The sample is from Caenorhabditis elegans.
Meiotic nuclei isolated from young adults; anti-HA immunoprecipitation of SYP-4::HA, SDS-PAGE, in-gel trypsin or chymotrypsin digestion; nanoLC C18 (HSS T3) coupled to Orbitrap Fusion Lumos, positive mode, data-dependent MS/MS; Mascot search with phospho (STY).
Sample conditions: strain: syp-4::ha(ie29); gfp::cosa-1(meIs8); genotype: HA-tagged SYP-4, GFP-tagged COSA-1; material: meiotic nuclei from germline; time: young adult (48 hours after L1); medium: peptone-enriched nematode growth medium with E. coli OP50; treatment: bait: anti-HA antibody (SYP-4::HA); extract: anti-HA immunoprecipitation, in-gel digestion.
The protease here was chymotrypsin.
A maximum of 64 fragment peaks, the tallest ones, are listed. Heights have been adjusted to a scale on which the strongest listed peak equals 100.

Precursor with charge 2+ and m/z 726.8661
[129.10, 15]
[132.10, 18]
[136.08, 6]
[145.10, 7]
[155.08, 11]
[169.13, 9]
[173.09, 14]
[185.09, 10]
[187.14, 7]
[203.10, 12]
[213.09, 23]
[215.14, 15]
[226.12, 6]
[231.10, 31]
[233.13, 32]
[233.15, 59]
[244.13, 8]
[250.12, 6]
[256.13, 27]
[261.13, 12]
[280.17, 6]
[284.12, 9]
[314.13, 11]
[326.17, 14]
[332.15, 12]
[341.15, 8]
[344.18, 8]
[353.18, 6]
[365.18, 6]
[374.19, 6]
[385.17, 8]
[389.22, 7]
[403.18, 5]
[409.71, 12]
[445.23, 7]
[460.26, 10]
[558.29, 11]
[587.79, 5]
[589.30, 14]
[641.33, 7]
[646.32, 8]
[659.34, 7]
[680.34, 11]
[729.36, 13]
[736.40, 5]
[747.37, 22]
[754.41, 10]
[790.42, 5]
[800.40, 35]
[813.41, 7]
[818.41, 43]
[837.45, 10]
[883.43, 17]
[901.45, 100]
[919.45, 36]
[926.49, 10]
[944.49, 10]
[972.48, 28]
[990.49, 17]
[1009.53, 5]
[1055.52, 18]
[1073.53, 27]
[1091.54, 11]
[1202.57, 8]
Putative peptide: M(ox)IKAEGTATATETL, high
Modified residues: oxidation on M1 | Precursor error: -0.1 ppm | Precursor neutral mass: 1451.718 Da | Termini: one end was not made by the enzyme | Residues the ladder does not order: M1-I2
Assigned peaks:
b(9)-H2O: 901.45
y(2): 233.15
b(8): 818.41
b(9): 919.45
b(8)-H2O: 800.40
a(2): 233.13
internal-TE: 231.10
b(10)-H2O: 972.48
b(11)-H2O: 1073.53
internal-TE-H2O: 213.09
b(7): 747.37
y(1): 132.10
b(10): 990.49
y(2)-H2O: 215.14
internal-TA: 173.09
b(5): 589.30
b(7)-H2O: 729.36
internal-TET: 332.15
internal-TE-CO: 203.10
b(2): 261.13
b(8) 2+: 409.71
internal-TA-H2O: 155.08
internal-TET-H2O: 314.13
b(11): 1091.54
b(4): 460.26
b(8)-CH4SO: 754.41
b(10)-CH4SO: 926.49
y(3)-H2O: 344.18
internal-ATA: 244.13
b(6): 646.32
b(12)-H2O: 1202.57
y(4)-H2O: 445.23
internal-TA-CO: 145.10
b(3): 389.22
b(7)-H2O 2+: 365.18
internal-ATA-H2O: 226.12
b(7) 2+: 374.19
internal-TATE: 403.18
a(8): 790.42